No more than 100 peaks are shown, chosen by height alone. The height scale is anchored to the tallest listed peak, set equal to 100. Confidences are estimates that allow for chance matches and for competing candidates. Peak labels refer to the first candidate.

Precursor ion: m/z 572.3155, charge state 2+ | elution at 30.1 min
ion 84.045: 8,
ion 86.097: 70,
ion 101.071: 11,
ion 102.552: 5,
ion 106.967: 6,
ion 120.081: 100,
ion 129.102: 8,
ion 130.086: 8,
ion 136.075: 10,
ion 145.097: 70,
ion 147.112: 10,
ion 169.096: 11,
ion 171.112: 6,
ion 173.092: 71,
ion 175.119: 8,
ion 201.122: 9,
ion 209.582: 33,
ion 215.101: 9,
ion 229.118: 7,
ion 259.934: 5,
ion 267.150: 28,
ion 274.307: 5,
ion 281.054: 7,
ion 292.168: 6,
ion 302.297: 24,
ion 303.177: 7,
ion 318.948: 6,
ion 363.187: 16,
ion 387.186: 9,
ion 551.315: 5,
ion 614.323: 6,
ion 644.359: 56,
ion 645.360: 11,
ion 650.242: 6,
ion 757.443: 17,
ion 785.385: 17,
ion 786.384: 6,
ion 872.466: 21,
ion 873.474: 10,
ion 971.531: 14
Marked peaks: 147.112 -> y1 | 363.187 -> y3 | 644.359 -> y6 | 757.443 -> y7 | 872.466 -> y8 | 971.531 -> y9 | 173.092 -> b2 | 387.186 -> b4 | 129.102 -> y1-H2O | 130.086 -> y1-NH3 | 145.097 -> a2 | 169.096 -> internal PA | 171.112 -> internal AV | 201.122 -> internal LS | 215.101 -> internal VD | 229.118 -> internal DL | 84.045 -> immonium E-H2O | 86.097 -> immonium L/I | 645.360 -> y6 isotope | 873.474 -> y8 isotope
Interpretation: TAVDLPALSEK
Confidence in the match: 99%
Modifications: none | Calculated monoisotopic mass: 1142.6183 Da | Mass error: -1.6 ppm | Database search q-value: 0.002 | Neutral mass: 1142.616 Da | Stretches of unproven order: T1-A2, P6-L8, S9-E10

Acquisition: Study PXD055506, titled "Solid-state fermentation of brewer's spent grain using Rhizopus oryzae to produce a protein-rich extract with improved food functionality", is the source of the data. Species in the dataset: Hordeum vulgare and Rhizopus arrhizus. Brewer's spent grain, a brewing side stream, was fermented in solid state with the edible fungus Rhizopus oryzae to make a protein-rich extract for food use. Proteomics characterised the protein composition of raw and fermented spent grain and of protein extracts made from fermented and non-fermented grain, including different fermentation times. Proteins extracted in iST PreOmics Lyse buffer with focused ultrasonication, digested with the iST PreOmics kit; LC-MS/MS on a Q Exactive HF. Proteins were digested with trypsin. Mass spectrometer Q Exactive HF, fragmentation HCD.